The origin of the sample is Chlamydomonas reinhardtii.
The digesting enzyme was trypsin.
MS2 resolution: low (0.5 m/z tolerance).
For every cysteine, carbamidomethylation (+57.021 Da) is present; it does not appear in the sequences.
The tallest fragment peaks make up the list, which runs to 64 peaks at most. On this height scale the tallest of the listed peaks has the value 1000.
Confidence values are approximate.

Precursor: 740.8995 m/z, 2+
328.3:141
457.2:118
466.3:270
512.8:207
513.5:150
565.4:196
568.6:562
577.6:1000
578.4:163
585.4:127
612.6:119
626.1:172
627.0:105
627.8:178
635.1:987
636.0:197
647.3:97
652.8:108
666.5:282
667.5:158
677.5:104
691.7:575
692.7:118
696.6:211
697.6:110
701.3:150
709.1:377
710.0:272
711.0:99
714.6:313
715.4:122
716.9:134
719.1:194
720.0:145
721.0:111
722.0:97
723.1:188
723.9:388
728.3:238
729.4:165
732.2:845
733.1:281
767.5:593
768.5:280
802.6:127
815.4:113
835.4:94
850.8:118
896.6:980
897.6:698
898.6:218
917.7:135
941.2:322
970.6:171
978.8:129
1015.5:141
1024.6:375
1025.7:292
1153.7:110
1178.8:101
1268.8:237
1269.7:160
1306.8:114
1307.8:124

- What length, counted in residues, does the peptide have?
  It contains 12 residues.

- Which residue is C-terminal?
  Arginine, symbol R.

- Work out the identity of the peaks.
  b3 328.3, b4 457.2, y3 466.3, y4 565.4, y9²⁺ 577.6, b5 585.4, y10²⁺ 635.1, y5 666.5, y5 M+1 667.5, y11²⁺ 691.7, b6 714.6, b6 M+1 715.4, prec-H2O²⁺ 732.2, y6 767.5, y6 M+1 768.5, b7 815.4, y7 896.6, y7 M+1 897.6, b9 1015.5, y8 1024.6, y8 M+1 1025.7, y9 1153.7, y10 1268.8, y10 M+1 1269.7, b11 1306.8

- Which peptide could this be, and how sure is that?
  1) VLDEKETTVYKR, 99%

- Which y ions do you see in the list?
  y3, y4, y5, y6, y7, y8, y9, y10 and y11.

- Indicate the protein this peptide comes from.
  Peptidase M24 domain-containing protein (CHLRE_13g604650v5, A8JAW4), residues 234 to 245.

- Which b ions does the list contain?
  b3, b4, b5, b6, b7, b9 and b11.